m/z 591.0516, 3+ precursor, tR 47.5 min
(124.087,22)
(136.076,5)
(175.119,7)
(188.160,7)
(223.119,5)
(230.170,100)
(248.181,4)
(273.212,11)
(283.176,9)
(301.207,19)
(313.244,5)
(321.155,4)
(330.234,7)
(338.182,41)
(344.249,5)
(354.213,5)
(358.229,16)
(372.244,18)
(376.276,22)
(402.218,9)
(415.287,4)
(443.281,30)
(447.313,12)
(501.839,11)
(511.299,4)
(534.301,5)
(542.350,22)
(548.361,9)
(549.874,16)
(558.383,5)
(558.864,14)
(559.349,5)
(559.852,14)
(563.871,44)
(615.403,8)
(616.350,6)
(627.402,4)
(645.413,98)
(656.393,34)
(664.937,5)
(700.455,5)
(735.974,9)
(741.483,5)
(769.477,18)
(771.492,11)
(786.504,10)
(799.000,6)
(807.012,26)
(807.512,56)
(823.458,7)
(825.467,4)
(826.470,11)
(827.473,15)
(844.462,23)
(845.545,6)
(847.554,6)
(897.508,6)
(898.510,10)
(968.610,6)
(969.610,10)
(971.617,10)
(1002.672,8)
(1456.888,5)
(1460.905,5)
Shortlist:
  [+229.1629]-AAAVNIK[+229.1629]PTAK[+229.1629] (firm, 99%)
Modified residues: a TMT 6/10/11-plex tag on the N-terminus, a TMT 6/10/11-plex tag on K7 and a TMT 6/10/11-plex tag on K11
Formula: C72[13C]12H146N17[15N]3O20
Error: -0.3 ppm
Share of listed intensity explained: 55%
Bonds covered: 10 of 10
Protein: T-complex protein 1 subunit delta (CCT4, Q9VK69)
Protein positions: 5-15
Organism: Drosophila melanogaster
Ions assigned: y1 at 376.276 | y2 at 447.313 | y3 at 548.361 | y4 at 645.413 | y5 at 1002.672 | y5^2+ at 501.839 | y6^2+ at 558.383 | y7^2+ at 615.403 | y8^2+ at 664.937 | y9^2+ at 700.455 | y10^2+ at 735.974 | b1 at 301.207 | b2 at 372.244 | b3 at 443.281 | b4 at 542.350 | b5 at 656.393 | b6 at 769.477 | b7^2+ at 563.871 | y4-H2O at 627.402 | y6-NH3^2+ at 549.874 | a1 at 273.212 | a2 at 344.249 | a3 at 415.287 | a6 at 741.483 | cleaved tag at 230.170

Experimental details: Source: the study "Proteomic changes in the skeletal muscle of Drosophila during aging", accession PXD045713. The biological source of the sample is Drosophila melanogaster. Recorded for this sample: run type: fraction series; strain: w1118; material: thorax (skeletal muscle), male; mixed conditions: age 1 week and 8 weeks; fraction: 9. Digestion: trypsin. MS2 spectra: HCD, acquired on Orbitrap Fusion.